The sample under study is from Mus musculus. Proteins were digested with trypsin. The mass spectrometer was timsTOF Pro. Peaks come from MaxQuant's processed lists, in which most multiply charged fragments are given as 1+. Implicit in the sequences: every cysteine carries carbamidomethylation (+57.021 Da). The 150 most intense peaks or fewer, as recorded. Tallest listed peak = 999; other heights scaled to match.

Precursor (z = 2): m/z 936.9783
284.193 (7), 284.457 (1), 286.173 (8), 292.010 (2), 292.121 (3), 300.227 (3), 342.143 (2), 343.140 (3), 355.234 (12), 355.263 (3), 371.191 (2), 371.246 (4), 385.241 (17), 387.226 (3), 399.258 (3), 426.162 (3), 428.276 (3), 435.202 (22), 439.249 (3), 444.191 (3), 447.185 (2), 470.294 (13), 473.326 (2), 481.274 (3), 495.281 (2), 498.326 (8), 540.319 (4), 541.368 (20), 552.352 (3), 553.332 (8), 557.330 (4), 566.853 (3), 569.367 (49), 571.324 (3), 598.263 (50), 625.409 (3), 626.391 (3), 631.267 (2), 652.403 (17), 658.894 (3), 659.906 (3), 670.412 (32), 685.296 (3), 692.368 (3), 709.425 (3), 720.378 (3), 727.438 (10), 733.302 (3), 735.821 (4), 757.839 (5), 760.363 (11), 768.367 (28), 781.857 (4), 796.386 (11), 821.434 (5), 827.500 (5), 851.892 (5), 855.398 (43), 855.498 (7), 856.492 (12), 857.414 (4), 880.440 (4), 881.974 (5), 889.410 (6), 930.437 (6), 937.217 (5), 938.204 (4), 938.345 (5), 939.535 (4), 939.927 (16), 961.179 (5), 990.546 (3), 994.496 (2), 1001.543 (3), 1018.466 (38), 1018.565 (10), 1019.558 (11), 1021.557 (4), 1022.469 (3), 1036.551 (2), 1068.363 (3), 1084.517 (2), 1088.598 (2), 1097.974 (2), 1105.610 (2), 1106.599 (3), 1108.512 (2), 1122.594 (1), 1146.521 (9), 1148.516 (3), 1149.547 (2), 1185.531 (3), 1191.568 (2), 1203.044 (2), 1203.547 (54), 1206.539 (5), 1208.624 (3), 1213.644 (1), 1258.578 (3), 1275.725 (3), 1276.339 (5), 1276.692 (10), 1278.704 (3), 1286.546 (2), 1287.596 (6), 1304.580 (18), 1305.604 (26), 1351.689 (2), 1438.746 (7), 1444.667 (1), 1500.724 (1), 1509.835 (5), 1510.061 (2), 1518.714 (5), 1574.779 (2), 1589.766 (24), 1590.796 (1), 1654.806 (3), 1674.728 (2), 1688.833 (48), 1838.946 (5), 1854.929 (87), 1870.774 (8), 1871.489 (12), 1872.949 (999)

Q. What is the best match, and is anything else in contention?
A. LAVAK[hydroxyisobutyryl]TGQYSGIYGCAK
Assignment confidence: 90%
Could also be: nothing close

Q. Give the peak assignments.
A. b3 284.193; b4 355.234; int VAK[hydroxyisobutyryl] 385.241; int AK[hydroxyisobutyryl]T 387.226; y4 435.202; a5 541.368; b5 569.367; y5 598.263; b6-H2O 652.403; b6 670.412; b7-H2O 709.425; b7 727.438; y7 768.367; a8 827.500; y8 855.398; b8 855.498; y16++ 880.440; b9-NH3 1001.543; y9 1018.466; b9 1018.565; y10 1146.521; y11-H2O 1185.531; y11 1203.547; y12 1304.580; b13 1438.746; y13-H2O 1500.724; y13 1518.714; y14 1589.766; y15 1688.833; precursor 1872.949

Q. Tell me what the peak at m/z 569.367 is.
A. m/z 569.367 is labelled b5, which refers to the first 5 residues (LAVAK), charge 1+.

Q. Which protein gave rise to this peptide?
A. Mitochondrial adenyl nucleotide antiporter SLC25A24 (Slc25a24, Q8BMD8), residues 314 to 330.